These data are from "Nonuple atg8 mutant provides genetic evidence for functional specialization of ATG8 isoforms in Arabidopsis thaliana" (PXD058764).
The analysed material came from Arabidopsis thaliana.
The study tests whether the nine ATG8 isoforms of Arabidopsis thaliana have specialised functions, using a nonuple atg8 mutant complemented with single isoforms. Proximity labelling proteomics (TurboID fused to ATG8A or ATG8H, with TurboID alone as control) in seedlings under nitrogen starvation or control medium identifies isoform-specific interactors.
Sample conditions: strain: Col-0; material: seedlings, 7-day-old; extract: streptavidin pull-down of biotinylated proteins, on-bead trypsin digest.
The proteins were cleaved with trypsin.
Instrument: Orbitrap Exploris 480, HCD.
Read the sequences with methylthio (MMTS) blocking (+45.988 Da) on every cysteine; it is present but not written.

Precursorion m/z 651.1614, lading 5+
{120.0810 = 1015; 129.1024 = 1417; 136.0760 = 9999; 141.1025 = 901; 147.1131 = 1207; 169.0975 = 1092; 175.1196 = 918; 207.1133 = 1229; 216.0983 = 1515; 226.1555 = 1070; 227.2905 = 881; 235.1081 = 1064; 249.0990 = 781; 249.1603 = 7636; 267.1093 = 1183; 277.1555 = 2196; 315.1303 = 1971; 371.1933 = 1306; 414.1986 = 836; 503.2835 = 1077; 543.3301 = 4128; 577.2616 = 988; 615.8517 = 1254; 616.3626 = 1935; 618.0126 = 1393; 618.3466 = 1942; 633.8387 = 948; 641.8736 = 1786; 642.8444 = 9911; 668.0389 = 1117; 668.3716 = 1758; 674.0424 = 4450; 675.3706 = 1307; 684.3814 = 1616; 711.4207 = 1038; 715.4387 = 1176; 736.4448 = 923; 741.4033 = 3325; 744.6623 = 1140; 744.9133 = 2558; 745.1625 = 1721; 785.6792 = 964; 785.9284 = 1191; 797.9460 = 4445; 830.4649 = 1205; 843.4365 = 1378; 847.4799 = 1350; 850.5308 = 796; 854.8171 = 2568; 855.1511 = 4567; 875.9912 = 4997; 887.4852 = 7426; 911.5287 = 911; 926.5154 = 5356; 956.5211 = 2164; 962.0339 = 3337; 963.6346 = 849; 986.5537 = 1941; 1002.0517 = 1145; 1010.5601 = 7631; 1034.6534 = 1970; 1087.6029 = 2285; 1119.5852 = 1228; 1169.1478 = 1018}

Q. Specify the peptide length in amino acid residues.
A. The peptide has 30 residues.

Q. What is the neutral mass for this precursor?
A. Multiplying (m/z − 1.00728) by 5 gives a neutral mass of 3250.771 Da.

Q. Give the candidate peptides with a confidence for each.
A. IYAENVPKGFLPATGVLNHYRPVAVSPSVR, 99%

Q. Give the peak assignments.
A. 175.1196: y1 +R | 911.5287: y9 | 615.8517: y11^2 +YR | 684.3814: y12^2 +H | 741.4033: y13^2 +N | 797.9460: y14^2 +L | 847.4799: y15^2 +V | 875.9912: y16^2 +G | 926.5154: y17^2 +T | 618.0126: y17^3 | 962.0339: y18^2 +A | 1010.5601: y19^2 +P | 674.0424: y19^3 | 1169.1478: y22^2 +GFL | 854.8171: y24^3 +PK | 277.1555: b2 +IY | 1119.5852: b10 | 675.3706: y12-18^2 | 1002.0517: y19-17^2 | 249.1603: a2 | 141.1025: internal-PA-28 | 169.0975: internal-PA | 207.1133: internal-YA-28 | 226.1555: internal-PK | 235.1081: internal-YA | 315.1303: internal-AEN | 371.1933: internal-VSPS | 414.1986: internal-AENV | 543.3301: internal-PKGFL | 120.0810: F immonium | 136.0760: Y immonium | 618.3466: y17^3 iso1 | 855.1511: y24^3 iso1